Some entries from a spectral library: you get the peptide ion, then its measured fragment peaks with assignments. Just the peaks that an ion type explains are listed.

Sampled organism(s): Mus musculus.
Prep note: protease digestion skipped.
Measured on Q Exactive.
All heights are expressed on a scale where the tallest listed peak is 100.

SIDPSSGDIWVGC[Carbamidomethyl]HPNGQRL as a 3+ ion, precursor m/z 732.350
110.071 12 H immonium
129.102 33 int(VG-CO)
132.102 2 y(1)
133.043 1 C(cam) immonium
157.096 4 int(VG)
159.091 7 W immonium
173.128 43 a(2)
183.112 1 b(2)-H2O
186.087 2 int(GQ)
201.123 20 b(2)
212.103 2 int(PN)
213.087 3 int(DP)
229.117 2 int(ID)
254.110 2 int(PSS-H2O)
272.124 1 int(PSS)
316.149 8 b(3)
444.171 3 int(PSSGD)
557.253 2 int(PSSGDI)
569.262 1 b(6)-H2O
627.301 8 y(17)+++
665.637 6 y(18)+++
684.382 11 y(6)
718.862 10 y(12)++
821.432 5 y(7)
1038.482 18 y(9)
1323.614 8 y(11)
1608.776 17 y(14)
1695.810 21 y(15)
1782.829 21 y(16)
1879.875 100 y(17)
1994.886 26 y(18)
Confidence: 0.99

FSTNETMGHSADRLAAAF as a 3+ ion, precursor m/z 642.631
110.072 9 H immonium
120.081 100 F immonium
166.086 24 y(1)
171.076 2 int(ST-H2O)
189.087 1 int(ST)
198.087 2 int(TN-H2O)
207.113 24 a(2)
214.117 1 int(AAA)
216.098 6 int(TN)
217.097 2 b(2)-H2O
235.107 9 b(2)
237.122 5 y(2)
244.093 4 int(NE)
318.144 2 b(3)-H2O
327.128 1 int(TNE-H2O)
345.140 3 int(TNE)
529.769 3 y(10)++
558.277 2 y(11)++
623.797 1 y(12)++
648.372 3 y(6)
674.329 7 y(13)++
730.346 1 y(14)-NH3++
738.847 4 y(14)++
763.400 1 y(7)
816.427 1 y(8)-H2O
834.444 8 y(8)
845.400 2 b(16)++
871.897 5 b(17)-H2O++
880.908 5 b(17)++
881.391 3 y(17)-NH3++
921.472 13 y(9)
1058.525 4 y(10)
1097.554 3 y(11)-H2O
1115.555 6 y(11)
1246.585 3 y(12)
1347.646 1 y(13)
1590.721 16 y(15)
1691.777 29 y(16)
1778.814 24 y(17)
Confidence: 0.99

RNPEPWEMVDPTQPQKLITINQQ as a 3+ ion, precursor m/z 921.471
101.070 27 Q immonium
102.055 23 E immonium
104.053 7 M immonium
130.050 22 y(1)-NH3
147.077 34 y(1)
159.092 23 W immonium
212.102 8 int(NP)
215.139 11 int(IT)
226.119 15 int(QP)
243.109 41 int(NQ)
257.125 31 y(2)-H2O
258.108 28 y(2)-NH3
275.135 17 y(2)
327.168 16 int(PTQ)
354.213 15 int(PQK)
372.152 26 y(3)-NH3
389.178 41 y(3)
455.215 7 b(7)++
497.248 24 b(4)
603.307 8 y(5)
909.420 26 b(7)
1024.007 7 b(17)++
1040.453 19 b(8)
1080.556 9 b(18)++
1122.552 15 b(19)-NH3++
1139.522 39 b(9)
1165.646 11 y(10)-NH3
1254.551 100 b(10)
1580.716 30 b(13)
2028.987 39 b(17)-H2O
2047.006 79 b(17)
2160.104 90 b(18)
2374.195 39 b(20)
2616.314 21 b(22)
Confidence: 0.99

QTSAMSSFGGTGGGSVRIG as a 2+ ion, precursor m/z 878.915
101.070 18 a(1)
104.053 4 M immonium
120.081 33 F immonium
212.102 10 b(2)-H2O
213.086 5 b(2)-NH3
230.114 28 b(2)
299.136 5 b(3)-H2O
345.224 9 y(3)
370.171 13 b(4)-H2O
371.155 43 b(4)-NH3
444.294 4 y(4)
502.198 16 b(5)-NH3
588.249 5 b(6)-H2O
588.346 4 y(6)
589.226 5 b(6)-NH3
645.362 9 y(7)
702.385 25 y(8)
803.433 6 y(9)
860.461 22 y(10)
917.475 86 y(11)
1064.558 36 y(12)
1151.579 53 y(13)
1238.608 100 y(14)
1369.646 49 y(15)
1440.665 14 y(16)
1527.712 31 y(17)
Confidence: 0.99

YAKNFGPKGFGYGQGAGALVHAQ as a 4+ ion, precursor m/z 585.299
110.071 29 H immonium
120.081 30 F immonium
127.087 3 int(GP-CO)
129.066 23 y(1)-H2O
136.076 85 Y immonium
147.077 5 y(1)
155.081 6 int(GP)
186.087 19 int(GQ)
193.098 4 int(GY-CO)
207.113 21 a(2)
209.103 12 int(HA)
218.114 7 y(2)
221.092 3 int(GY)
226.156 6 int(PK)
235.107 9 b(2)
237.135 10 int(VH)
242.151 4 int(GAL)
243.110 3 int(GQG)
262.119 5 int(NF)
283.177 3 int(GPK)
308.172 5 int(VHA)
350.221 5 int(LVH)
355.171 49 y(3)
363.203 2 b(3)
421.257 7 int(ALVH)
454.241 30 y(4)
477.245 5 b(4)
555.791 3 b(10)++
567.326 31 y(5)
581.048 2 p-NH3++++
581.293 6 p-NH3++++ isotope
624.311 13 b(5)
638.363 24 y(6)
695.383 84 y(7)
766.419 17 y(8)
823.442 33 y(9)
1150.576 8 b(11)-NH3
1167.587 83 b(11)
1302.668 27 a(12)
1313.636 10 b(12)-NH3
1330.655 92 b(12)
1387.673 64 b(13)
1515.750 12 b(14)
1554.745 11 b(15)-H2O
1555.730 22 b(15)-NH3
1572.752 100 b(15)
1700.819 7 b(17)
Confidence: 0.99

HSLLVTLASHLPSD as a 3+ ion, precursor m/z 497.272
110.072 100 H immonium
134.045 37 y(1)
221.074 9 y(2)
225.098 50 b(2)
278.124 7 int(ASH-H2O)
296.135 53 int(ASH)
318.129 33 y(3)
320.172 10 b(3)-H2O
338.182 71 b(3)
409.219 72 int(LASH)
423.270 9 a(4)
451.266 88 b(4)
532.324 10 b(5)-H2O
550.335 62 b(5)
651.380 45 b(6)
655.297 18 y(6)
726.338 31 y(7)
839.424 11 y(8)
904.524 16 b(9)-H2O
922.542 10 b(9)
1041.580 34 b(10)-H2O
1059.594 37 b(10)
1154.656 10 b(11)-H2O
1172.680 23 b(11)
Confidence: 0.99